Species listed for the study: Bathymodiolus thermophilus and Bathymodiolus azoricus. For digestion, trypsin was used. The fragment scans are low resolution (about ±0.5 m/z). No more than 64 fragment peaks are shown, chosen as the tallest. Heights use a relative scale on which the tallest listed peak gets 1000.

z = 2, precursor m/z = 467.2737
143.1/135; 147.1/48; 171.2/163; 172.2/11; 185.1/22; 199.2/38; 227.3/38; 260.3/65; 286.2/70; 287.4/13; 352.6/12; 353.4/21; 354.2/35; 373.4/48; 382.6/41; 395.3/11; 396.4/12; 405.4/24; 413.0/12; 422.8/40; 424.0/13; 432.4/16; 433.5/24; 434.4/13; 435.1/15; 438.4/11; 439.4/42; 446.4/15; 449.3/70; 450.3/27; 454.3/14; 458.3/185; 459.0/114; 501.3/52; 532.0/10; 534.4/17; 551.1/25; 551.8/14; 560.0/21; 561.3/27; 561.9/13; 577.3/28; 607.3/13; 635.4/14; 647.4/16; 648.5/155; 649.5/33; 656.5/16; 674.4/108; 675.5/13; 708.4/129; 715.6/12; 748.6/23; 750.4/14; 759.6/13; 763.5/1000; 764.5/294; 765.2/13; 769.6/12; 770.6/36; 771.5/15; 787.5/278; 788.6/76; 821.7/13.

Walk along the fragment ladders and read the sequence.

The precursor, m/z 467.2737 with charge state 2+, has neutral mass 932.533 Da.

y series (read from the C-terminus; start 19.018, water plus a proton):
y1 147.1: +128.1 = K/Q
y2 260.3: +113.2 = L/I
y3 373.4: +113.1 = L/I
y4 501.3: +127.9 = K/Q
y5 648.5: +147.2 = F
y6 763.5: +115.0 = D
Going from the last y ion to the whole peptide (MH+): 170.0 = a mass that would fit A + V, or G + L/I

We read the b series from the N-terminus, starting from a proton (1.007):
b2 171.2: +170.2 = a mass that would fit A + V, or G + L/I
b3 286.2: +115.0 = D
b5 561.3: +275.1 = a mass that would fit F + K/Q, or K/Q + M(+15.99)
b6 674.4: +113.1 = L/I
b7 787.5: +113.1 = L/I
What remains between the final b ion and the whole peptide (MH+, less water)? 128.0 = K/Q

Combined: <gap 170.2>DF(K/Q)LL(K/Q). These steps give only the mass of each gap. Leu and Ile weigh the same, so both are written L.

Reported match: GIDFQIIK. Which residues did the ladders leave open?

170.2 Da is GI, whose residues add up to 170.106.
Whole peptide: calculated 932.533 Da, measured 932.533.

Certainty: 0.99
Explained peaks:
mz,ion
147.1,y1
260.3,y2
373.4,y3
501.3,y4
648.5,y5
763.5,y6
171.2,b2
286.2,b3
561.3,b5
674.4,b6
787.5,b7
770.6,b7-NH3
143.1,a2
458.3,parent-H2O^2
649.5,y5 iso1
675.5,b6 iso1
764.5,y6 iso1
771.5,b7-NH3 iso1
788.6,b7 iso1